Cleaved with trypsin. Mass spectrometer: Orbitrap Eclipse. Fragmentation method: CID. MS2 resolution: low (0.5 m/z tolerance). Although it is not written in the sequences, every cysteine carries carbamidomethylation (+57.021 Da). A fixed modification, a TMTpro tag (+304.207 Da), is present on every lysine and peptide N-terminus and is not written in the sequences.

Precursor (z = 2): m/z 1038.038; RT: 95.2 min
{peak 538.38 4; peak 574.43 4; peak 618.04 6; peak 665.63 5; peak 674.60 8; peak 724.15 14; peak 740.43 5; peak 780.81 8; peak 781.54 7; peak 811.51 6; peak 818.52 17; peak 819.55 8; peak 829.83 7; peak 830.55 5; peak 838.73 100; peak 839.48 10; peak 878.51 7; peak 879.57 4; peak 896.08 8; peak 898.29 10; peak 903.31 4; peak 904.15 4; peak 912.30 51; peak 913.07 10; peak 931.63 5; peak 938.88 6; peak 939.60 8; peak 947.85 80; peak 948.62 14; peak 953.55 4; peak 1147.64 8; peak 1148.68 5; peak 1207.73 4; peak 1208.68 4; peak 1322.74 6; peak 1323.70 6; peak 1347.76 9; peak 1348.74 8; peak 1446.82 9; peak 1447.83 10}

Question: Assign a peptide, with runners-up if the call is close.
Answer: RLEDLSESIVNDFAY
Estimated probability: 0.99

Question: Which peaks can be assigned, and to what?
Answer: b(12)++ = 838.73; b(14)++ = 947.85; b(13)++ = 912.30; b(4) = 818.52; b(10)++ = 724.15; b(10) isotope = 1447.83; b(10) = 1446.82; b(9) = 1347.76; b(7) = 1147.64; b(9) isotope = 1348.74; b(11)++ = 780.81; b(4) isotope = 819.55; b(5) = 931.63; b(7) isotope = 1148.68; b(2) = 574.43